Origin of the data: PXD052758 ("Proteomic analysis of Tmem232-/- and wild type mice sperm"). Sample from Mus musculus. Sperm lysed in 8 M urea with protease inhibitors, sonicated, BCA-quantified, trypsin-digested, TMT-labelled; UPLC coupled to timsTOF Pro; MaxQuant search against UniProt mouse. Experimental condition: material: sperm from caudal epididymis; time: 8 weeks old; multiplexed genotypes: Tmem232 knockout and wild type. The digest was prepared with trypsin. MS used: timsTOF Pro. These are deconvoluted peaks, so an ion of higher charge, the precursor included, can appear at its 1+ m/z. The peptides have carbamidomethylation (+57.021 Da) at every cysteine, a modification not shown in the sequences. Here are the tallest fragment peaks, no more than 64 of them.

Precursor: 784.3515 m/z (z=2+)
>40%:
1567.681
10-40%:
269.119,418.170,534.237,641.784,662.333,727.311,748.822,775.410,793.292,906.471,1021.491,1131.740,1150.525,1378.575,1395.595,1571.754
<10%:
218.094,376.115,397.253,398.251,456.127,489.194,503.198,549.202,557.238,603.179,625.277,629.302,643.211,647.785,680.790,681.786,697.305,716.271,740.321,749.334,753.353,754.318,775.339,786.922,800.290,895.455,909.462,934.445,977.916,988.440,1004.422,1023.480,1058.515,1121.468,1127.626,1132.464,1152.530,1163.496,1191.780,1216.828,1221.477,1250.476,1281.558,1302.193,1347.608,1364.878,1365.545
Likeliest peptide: ATNMEDMLKEEEK, probability 0.99
Modifications: none | Calculated monoisotopic mass: 1566.6906 Da | Intensity explained: 53% | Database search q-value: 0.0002 | Source protein: Coiled-coil domain-containing protein 39 (Ccdc39, Q9D5Y1) | Location: 374-386 | Neutral mass: 1566.688 Da
Fragment ions: 534.237 (y4), 662.333 (y5), 775.410 (y6), 906.471 (y7), 1021.491 (y8), 1150.525 (y9), 1281.558 (y10), 1395.595 (y11), 748.822 (y12++), 418.170 (b4), 793.292 (b7), 1163.496 (b10), 1378.575 (y11-NH3), 740.321 (y12-NH3++), 269.119 (b3-H2O), 775.339 (p-H2O++), 1567.681 (p), 376.115 (internal-MED), 489.194 (internal-EDML)